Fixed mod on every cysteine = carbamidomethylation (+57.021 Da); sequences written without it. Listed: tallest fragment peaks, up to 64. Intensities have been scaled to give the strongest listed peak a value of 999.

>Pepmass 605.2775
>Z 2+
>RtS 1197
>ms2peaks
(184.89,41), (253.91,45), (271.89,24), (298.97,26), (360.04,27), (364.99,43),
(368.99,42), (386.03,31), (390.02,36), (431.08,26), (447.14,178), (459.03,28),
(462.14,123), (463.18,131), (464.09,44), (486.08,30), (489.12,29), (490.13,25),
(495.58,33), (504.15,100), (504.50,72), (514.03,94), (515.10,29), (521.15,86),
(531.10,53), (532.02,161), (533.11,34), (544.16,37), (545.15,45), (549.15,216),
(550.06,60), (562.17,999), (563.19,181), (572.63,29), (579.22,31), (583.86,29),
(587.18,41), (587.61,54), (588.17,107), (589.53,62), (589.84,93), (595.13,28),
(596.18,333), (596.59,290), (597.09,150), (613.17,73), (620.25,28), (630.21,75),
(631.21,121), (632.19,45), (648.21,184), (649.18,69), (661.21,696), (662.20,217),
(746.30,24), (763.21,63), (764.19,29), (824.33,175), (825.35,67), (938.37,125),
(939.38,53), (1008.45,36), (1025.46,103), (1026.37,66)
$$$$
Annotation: 390.02 is y3 | 447.14 is y4 | 562.17 is y5 | 661.21 is y6 | 824.33 is y7 | 938.37 is y8 | 1025.46 is y9 | 386.03 is b4 | 549.15 is b5 | 648.21 is b6 | 763.21 is b7 | 544.16 is y5-H2O | 545.15 is y5-NH3 | 1008.45 is y9-NH3 | 504.15 is y9-H2O 2+ | 368.99 is b4-NH3 | 531.10 is b5-H2O | 630.21 is b6-H2O | 631.21 is b6-NH3 | 746.30 is b7-NH3 | 521.15 is a5 | 620.25 is a6 | 596.18 is prec-H2O 2+ | 550.06 is b5 M+1 | 563.19 is y5 M+1 | 632.19 is b6-NH3 M+1 | 649.18 is b6 M+1 | 662.20 is y6 M+1 | 764.19 is b7 M+1 | 825.35 is y7 M+1 | 939.38 is y8 M+1 | 1026.37 is y9 M+1
Proposed sequence: SPSNYVN[Deamidated]GNTR 0.99
Monoisotopic mass: 1208.5422 Da
Precursor error: -1.4 ppm
Intensity explained: 69%
Backbone bonds with an ion: 7 of 10
Precursor neutral mass: 1208.540 Da

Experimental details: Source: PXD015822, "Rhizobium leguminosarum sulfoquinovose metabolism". Taxon: Rhizobium cf. leguminosarum. The sample: material: whole cell lysate; treatment: sulfoquinovose. Proteins were cut into peptides with trypsin. Spectra were recorded on LTQ Orbitrap Elite using CID fragmentation. Expect fragment mass errors of up to 0.5 m/z.